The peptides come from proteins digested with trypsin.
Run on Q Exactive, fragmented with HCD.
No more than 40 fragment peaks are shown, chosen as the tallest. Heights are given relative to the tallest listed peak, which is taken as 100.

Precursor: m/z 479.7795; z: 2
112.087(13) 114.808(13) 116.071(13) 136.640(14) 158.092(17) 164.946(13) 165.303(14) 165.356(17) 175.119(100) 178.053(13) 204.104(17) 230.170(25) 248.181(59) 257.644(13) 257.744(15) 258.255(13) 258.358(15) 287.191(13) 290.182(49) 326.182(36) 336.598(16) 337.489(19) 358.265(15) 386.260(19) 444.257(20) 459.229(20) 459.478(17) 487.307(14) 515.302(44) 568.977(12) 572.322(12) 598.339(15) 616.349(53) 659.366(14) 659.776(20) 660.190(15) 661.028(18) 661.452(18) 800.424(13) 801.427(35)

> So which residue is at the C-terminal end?
Arginine, R.

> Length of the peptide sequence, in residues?
Number of residues: 7.

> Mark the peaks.
175.119 → y1
616.349 → b4
515.302 → b3
326.182 → y3-NH3
230.170 → cleaved tag
444.257 → y4
386.260 → b2
158.092 → y1-NH3
598.339 → b4-H2O
358.265 → a2
487.307 → a3
112.087 → imm. R-NH3
287.191 → b1

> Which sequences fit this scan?
[+229.1629]-GVETPAR, probability 95%

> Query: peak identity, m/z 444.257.
You are looking at y4 at m/z 444.257, which corresponds to the last 4 residues (TPAR), charge 1+.